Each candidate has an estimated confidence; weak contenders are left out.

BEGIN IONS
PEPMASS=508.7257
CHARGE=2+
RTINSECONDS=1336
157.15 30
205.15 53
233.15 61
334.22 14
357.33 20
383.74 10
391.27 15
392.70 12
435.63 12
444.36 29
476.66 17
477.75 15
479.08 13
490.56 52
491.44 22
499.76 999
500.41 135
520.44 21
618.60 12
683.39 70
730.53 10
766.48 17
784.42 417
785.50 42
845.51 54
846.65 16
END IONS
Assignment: TMTYEM[Oxidation]PK
Certainty: 98%
PTMs: oxidation on M6
Calculated mass: 1015.4355 Da
Intensity explained: 78%
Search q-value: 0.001
Precursor neutral mass: 1015.437 Da
Residues whose order the peaks leave open: T1-M2, M6-K8
Peak annotations:
m/z 499.76: precursor-H2O 2+
m/z 784.42: y6
m/z 683.39: y5
m/z 233.15: b2
m/z 205.15: a2
m/z 785.50: y6 iso1
m/z 520.44: y4
m/z 391.27: y3
m/z 334.22: b3

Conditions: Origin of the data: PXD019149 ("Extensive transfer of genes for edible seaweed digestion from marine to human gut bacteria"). Organism: Bacteroides thetaiotaomicron. Sample details: strain: 3731. The protein sample was treated with trypsin for digestion. The spectra come from LTQ Orbitrap Classic, and fragmentation was by CID. Fragment m/z values are accurate only to about 0.5.